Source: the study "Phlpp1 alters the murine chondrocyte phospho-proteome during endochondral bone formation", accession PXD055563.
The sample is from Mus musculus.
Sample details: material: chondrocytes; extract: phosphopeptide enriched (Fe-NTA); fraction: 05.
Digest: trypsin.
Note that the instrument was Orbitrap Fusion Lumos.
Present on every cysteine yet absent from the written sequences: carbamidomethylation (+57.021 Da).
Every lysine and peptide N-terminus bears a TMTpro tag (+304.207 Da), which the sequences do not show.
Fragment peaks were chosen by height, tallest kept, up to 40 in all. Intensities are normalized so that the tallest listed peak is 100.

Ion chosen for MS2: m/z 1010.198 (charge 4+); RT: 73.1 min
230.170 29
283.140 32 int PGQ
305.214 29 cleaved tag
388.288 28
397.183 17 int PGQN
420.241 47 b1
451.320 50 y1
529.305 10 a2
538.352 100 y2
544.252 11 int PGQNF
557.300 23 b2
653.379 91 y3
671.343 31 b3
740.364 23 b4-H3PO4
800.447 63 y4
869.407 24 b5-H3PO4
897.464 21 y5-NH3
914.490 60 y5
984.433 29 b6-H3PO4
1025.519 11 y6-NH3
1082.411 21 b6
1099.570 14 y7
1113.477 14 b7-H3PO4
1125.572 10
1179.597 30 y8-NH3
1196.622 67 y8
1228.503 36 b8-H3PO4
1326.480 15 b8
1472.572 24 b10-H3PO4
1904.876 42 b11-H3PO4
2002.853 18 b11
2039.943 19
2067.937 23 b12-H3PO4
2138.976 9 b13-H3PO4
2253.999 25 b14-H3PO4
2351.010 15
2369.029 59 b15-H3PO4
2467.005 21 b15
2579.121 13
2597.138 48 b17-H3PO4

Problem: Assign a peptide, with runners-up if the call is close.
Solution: DHNS[+79.9663]EDEDEDKYADDIDM[+15.9949]PGQNFDSK (99%)

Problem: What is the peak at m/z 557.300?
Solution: Peak m/z 557.300 -> b2: the first 2 residues (DH), charge 1+.

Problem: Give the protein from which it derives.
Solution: Pre-mRNA-splicing factor SLU7 (Slu7, Q8BHJ9), residues 232 to 257.